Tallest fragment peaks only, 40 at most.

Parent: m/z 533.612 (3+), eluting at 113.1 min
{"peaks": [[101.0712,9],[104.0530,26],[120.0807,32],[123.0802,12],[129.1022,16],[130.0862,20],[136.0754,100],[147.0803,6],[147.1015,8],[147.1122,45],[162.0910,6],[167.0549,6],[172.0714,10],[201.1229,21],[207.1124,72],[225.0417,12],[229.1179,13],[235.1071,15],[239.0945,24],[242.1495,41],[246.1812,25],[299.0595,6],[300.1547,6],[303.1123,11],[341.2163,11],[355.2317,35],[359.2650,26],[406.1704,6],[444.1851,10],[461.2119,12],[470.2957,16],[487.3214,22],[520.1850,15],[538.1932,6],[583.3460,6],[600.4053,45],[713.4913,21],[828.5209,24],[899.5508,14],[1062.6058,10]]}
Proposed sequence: SFNGMYADLLQLVK (confidence 0.99)
Mods: none
Monoisotopic mass: 1597.8174 Da
Protein: BPI fold-containing family B member 1 (BPIFB1, Q8TDL5)
Residues: 207-220
Species: Homo sapiens
Observed mass: 1597.814 Da
Order not fixed by the main ion series: S1-F2, N3-G4
Fragment ions: 147.1122 (y1); 246.1812 (y2); 359.2650 (y3); 487.3214 (y4); 600.4053 (y5); 713.4913 (y6); 828.5209 (y7); 899.5508 (y8); 1062.6058 (y9); 235.1071 (b2); 406.1704 (b4); 129.1022 (y1-H2O); 130.0862 (y1-NH3); 470.2957 (y4-NH3); 520.1850 (b5-NH3); 207.1124 (a2); 172.0714 (int(NG)); 201.1229 (int(DL-CO)); 229.1179 (int(DL)); 242.1495 (int(LQ)); 300.1547 (int(ADL)); 303.1123 (int(NGM)); 341.2163 (int(QLV)); 355.2317 (int(LLQ)); 101.0712 (immonium Q); 104.0530 (immonium M); 120.0807 (immonium F); 136.0754 (immonium Y)

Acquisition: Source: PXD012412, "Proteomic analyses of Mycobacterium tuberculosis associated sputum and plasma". The study's record names Mycobacterium tuberculosis and Homo sapiens. The digest was prepared with trypsin. The fragmentation method was HCD, and the measurements were made on Q Exactive.